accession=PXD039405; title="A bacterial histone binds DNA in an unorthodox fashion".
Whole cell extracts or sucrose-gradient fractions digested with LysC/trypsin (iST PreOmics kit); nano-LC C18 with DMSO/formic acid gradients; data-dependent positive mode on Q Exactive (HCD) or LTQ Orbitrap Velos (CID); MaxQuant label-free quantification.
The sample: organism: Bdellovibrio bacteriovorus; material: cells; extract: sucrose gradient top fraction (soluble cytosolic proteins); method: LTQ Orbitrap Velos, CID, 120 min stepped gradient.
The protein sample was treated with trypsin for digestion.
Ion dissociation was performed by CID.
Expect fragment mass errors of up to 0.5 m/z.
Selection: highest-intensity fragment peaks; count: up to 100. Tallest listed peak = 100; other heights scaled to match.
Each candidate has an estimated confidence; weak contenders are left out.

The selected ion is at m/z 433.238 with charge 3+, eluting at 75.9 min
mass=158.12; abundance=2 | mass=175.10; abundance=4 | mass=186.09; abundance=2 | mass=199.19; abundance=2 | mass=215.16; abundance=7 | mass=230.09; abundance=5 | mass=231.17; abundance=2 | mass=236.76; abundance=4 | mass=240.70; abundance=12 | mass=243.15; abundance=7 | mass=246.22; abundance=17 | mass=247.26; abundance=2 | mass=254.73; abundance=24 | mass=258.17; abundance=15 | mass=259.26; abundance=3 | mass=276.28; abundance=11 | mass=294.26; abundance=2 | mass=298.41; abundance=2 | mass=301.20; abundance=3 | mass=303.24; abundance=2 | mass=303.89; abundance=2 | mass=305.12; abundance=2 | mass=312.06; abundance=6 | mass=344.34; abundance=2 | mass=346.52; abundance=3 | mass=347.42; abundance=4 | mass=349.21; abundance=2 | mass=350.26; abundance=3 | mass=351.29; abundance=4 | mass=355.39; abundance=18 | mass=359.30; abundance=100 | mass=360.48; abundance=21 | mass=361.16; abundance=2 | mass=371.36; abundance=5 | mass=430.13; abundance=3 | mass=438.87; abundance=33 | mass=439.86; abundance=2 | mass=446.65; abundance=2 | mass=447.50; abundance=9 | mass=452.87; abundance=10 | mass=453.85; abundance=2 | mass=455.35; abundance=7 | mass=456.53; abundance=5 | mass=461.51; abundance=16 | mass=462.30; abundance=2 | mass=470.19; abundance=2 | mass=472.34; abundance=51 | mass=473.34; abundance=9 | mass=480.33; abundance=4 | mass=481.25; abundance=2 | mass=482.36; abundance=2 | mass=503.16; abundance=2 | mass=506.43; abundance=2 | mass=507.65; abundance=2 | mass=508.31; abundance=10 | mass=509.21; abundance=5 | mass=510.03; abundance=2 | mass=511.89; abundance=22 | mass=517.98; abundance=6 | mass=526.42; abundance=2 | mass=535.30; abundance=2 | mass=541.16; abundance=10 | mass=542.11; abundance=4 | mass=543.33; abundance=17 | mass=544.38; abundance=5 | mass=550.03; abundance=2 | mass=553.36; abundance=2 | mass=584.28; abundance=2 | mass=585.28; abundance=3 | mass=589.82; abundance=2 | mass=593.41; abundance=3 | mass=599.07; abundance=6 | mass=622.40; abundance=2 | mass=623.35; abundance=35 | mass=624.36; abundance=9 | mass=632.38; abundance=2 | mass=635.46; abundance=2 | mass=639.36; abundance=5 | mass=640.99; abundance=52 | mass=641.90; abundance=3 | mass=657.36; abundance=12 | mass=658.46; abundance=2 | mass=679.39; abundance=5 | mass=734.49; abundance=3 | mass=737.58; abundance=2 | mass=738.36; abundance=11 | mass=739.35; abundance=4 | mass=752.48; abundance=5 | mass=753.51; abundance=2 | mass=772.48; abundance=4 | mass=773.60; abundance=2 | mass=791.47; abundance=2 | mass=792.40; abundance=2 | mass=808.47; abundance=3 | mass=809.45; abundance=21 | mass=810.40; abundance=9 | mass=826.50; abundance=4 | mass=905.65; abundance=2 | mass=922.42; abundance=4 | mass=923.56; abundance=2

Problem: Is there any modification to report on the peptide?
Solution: No modifications to list.

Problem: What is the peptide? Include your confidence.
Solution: QFIHDNALLAR
Confidence: very high

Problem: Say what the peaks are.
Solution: 359.30 (y3); 472.34 (y4); 623.35 (b5-H2O); 511.89 (y9++); 360.48 (y3 M+1); 543.33 (y5); 246.22 (y2); 461.51 (b8-H2O++); 258.17 (b2-H2O); 657.36 (y6); 738.36 (b6-NH3); 276.28 (b2); 508.31 (b4-H2O); 473.34 (y4 M+1); 624.36 (b5-H2O M+1); 544.38 (y5 M+1); 175.10 (y1); 826.50 (b7); 772.48 (y7); 739.35 (b6-NH3 M+1); 658.46 (y6 M+1); 773.60 (y7 M+1)

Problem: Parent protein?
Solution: DNA gyrase subunit B (gyrB, A0A150WQR5, Bdellovibrio bacteriovorus), residues 798 to 808.